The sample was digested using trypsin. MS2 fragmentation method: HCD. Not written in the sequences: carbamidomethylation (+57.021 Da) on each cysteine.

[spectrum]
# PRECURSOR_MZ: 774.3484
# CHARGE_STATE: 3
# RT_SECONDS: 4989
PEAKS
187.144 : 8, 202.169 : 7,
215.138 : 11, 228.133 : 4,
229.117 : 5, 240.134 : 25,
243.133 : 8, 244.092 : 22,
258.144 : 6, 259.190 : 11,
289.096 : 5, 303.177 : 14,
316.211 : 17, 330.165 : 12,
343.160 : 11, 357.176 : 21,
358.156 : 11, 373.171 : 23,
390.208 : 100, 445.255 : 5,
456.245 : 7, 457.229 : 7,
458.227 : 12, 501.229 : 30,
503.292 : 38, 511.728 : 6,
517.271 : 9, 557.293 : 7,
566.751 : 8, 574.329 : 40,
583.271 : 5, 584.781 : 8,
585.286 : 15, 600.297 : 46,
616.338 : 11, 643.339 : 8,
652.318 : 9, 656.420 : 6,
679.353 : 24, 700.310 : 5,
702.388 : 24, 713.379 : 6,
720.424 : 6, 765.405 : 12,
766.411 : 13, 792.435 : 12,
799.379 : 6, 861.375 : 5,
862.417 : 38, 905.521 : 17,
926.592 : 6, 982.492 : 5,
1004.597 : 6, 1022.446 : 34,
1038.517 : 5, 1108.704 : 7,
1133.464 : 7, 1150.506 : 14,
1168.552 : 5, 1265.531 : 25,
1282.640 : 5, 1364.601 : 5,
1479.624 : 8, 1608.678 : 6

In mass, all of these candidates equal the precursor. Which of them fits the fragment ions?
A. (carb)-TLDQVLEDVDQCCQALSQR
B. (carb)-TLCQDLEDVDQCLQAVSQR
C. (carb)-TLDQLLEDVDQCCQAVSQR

A: (carb)-TLDQVLEDVDQCCQALSQR. Matched ions (b and y): 19 for A, 4 for B and 5 for C.

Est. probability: 0.99
Matched peaks: y(3) at 390.208, b(5) at 600.297, y(5) at 574.329, y(7) at 862.417, y(4) at 503.292, y(8) at 1022.446, b(4) at 501.229, b(2)-H2O at 240.134, y(10) at 1265.531, y(6) at 702.388, b(3) at 373.171, internal DQ at 244.092, internal LDQ at 357.176, y(2) at 303.177, y(9) at 1150.506, internal LE-CO at 215.138, internal DQV at 343.160, internal LE at 243.133, y(12) at 1479.624, y(9)-H2O²⁺ at 566.751, internal LDQV at 456.245, internal VLED at 457.229, b(2) at 258.144, b(6) at 713.379, y(13) at 1608.678, y(8)²⁺ at 511.728, internal LD at 229.117, internal QC at 289.096, y(11) at 1364.601, y(14)²⁺ at 861.375, b(9)-H2O at 1038.517, b(5)-NH3 at 583.271, internal QV at 228.133